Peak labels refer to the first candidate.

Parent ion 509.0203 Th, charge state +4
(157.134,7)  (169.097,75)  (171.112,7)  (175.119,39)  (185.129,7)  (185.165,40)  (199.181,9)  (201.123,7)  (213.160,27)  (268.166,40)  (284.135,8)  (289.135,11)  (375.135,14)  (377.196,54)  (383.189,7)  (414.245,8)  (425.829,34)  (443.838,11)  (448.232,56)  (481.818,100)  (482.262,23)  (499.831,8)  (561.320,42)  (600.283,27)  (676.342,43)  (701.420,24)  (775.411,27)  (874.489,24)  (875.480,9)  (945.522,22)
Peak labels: 169.10 = internal PA | 448.23 = y4+ | 377.20 = y3+ | 676.34 = y6+ | 561.32 = y5+ | 268.17 = internal VPA | 185.17 = a2+ | 175.12 = y1+ | 775.41 = y7+ | 213.16 = b2+ | 874.49 = y8+ | 482.26 = internal PAVVD | 945.52 = y9+ | 375.14 = internal MQD | 289.14 = y2-NH3+ | 171.11 = internal AV | 157.13 = internal LA-CO | 185.13 = internal LA
Candidate peptides:
1) VLMQDFTGVPAVVDLAAMR (prob. 99%)
Modified residues: none; Formula: C90H149N23O26S2; Calculated mass: 2032.0486 Da; Error: +1.7 ppm; Share of listed intensity explained: 69%; Source protein: Aconitate hydratase (acnA, Q5LR20); Neutral mass: 2032.052 Da; Stretches of unproven order: V1-L2, M3-P10, A17-M18

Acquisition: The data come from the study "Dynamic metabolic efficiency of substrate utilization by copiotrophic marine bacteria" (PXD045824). The study covers Alteromonas macleodii and Ruegeria pomeroyi DSS-3. The sample: strain: DSS-3; material: cells; medium: acetate. The enzyme used for digestion was trypsin. MS/MS acquired on Orbitrap Fusion.